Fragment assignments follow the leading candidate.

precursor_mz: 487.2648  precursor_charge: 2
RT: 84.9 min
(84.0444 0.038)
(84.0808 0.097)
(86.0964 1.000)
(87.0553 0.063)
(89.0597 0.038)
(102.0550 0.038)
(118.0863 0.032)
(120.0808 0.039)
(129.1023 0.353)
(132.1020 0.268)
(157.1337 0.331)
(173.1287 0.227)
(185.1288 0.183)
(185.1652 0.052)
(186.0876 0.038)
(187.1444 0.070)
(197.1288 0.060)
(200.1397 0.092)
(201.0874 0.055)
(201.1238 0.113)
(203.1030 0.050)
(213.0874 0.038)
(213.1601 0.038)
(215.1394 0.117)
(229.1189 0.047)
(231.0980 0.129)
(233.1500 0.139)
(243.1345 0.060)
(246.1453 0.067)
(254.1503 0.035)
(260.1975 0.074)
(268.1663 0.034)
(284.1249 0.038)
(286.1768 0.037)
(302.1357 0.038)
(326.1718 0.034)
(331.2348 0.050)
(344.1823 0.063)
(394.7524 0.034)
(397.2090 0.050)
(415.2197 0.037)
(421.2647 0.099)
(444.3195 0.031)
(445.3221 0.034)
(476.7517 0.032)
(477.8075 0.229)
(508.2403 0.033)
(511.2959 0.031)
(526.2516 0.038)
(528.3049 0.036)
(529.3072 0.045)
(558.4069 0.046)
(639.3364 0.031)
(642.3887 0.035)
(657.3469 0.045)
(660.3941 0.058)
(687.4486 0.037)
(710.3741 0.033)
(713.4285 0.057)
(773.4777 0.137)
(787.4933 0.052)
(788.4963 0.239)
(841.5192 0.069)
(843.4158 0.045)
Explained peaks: immonium L/I 86.0964, y1 132.1020, a2 215.1394, y2 246.1453, immonium N 87.0553, ETL internal 344.1823, b2 243.1345, y2-NH3 229.1189, b6 657.3469, immonium E-H2O 84.0444, b5-H2O 526.2516, a1 102.0550, AET internal 302.1357, AET-H2O internal 284.1249, a3 286.1768, ETL-H2O internal 326.1718, b7-H2O 710.3741, b6-H2O 639.3364
Top hit: ELAETLANL (fairly confident) or AETLVNLDV (doubtful) or ELATELANL (doubtful)
Monoisotopic mass: 972.5128 Da; Precursor error: +2.3 ppm; Bonds covered: 4 of 8; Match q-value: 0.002; Protein: Chromatin modification-related protein MEAF6 (MEAF6, Q9HAF1); Organism: Homo sapiens; Observed mass: 972.515 Da; Order not shown by the fragments: E1-L2, A3-L6
Probably co-isolated: ALTELLAKI, 2+, precursor 486.31. Ions: b2 185.1288, y2 260.1975, y3 331.2348, b4 415.2197, y4 444.3195, b5 528.3049, y7 787.4933

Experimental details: Sample: Homo sapiens. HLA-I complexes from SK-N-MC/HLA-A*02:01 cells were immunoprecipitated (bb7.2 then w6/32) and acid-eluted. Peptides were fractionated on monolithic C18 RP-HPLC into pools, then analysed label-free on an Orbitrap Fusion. Conditions of this sample: run type: fraction series; strain: SK-N-MC expressing HLA-A*02:01; material: cells; health: Ewing sarcoma; treatment: interferon gamma; dose: 100 IU/mL; time: 24 h; extract: HLA class I peptides (bb7.2 immunoprecipitation); fraction: 4. Data were acquired on peptides that had not been treated with a protease. The spectra come from Orbitrap Fusion, and fragmentation was by HCD.